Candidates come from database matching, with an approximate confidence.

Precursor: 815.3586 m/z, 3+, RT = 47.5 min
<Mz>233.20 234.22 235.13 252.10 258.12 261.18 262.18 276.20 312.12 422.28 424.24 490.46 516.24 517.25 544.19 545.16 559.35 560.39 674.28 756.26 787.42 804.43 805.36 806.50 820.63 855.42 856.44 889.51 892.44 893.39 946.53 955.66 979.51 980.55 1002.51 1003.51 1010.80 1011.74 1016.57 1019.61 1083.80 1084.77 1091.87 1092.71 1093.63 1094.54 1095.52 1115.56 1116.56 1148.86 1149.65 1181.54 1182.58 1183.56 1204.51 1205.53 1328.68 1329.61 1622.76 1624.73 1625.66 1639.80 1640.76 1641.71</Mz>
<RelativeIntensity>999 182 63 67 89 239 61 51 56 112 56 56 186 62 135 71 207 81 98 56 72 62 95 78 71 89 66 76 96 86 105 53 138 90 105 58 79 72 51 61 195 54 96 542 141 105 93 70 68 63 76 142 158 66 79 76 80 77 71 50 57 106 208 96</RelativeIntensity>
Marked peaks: -
Candidate peptides: not identified
Measured neutral mass: 2443.054 Da

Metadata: Organism: Homo sapiens. Sample conditions: material: skeletal muscle biopsy; clinical group: healthy (no neuromuscular disorder); extract: whole tissue protein lysate, tryptic digest. The proteins were cleaved with trypsin. Instrument: Orbitrap Fusion Lumos; fragmentation: HCD. Fragment m/z values are accurate only to about 0.5.